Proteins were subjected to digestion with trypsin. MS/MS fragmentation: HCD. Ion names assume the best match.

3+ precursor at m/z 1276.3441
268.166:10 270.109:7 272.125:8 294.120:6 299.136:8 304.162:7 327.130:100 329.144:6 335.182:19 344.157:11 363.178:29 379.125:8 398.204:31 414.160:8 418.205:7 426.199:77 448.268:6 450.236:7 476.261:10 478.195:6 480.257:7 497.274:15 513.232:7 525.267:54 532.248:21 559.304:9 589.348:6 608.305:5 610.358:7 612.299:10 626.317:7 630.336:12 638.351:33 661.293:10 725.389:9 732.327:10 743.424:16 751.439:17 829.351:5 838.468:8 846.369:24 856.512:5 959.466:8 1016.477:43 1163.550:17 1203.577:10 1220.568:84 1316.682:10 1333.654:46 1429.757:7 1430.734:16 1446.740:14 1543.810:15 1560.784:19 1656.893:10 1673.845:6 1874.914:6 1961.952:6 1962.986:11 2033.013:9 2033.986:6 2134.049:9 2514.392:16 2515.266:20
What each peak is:
  304.16 y2 +ER
  418.21 y3 +N
  532.25 y4 +N
  661.29 y5 +E
  732.33 y6 +A
  846.37 y7 +N
  959.47 y8 +I
  1016.48 y9 +G
  1163.55 y10 +F
  1220.57 y11 +G
  1333.65 y12 +L
  1446.74 y13 +L
  1560.78 y14 +N
  1673.85 y15 +L
  1874.91 y17 +SN
  1961.95 y18 +S
  2033.01 y19 +A
  2134.05 y20 +T
  626.32 b6
  725.39 b7 +V
  838.47 b8 +I
  829.35 y7-NH3
  608.31 b6-H2O
  268.17 internal-PVA
  270.11 internal-PGD
  272.13 internal-GDV
  363.18 internal-PAGH
Best candidate: [Carbamidomethyl]-LSPGDVVIIPAGHPVAITASSNLNLLGFGINAENNER [45%]; alternatively LSPGD[Carbamidomethyl]VVIIPAGHPVAITASSNLNLLGFGINAENNER [20%]; alternatively none of these [35%]
The doubt is over which residue is modified.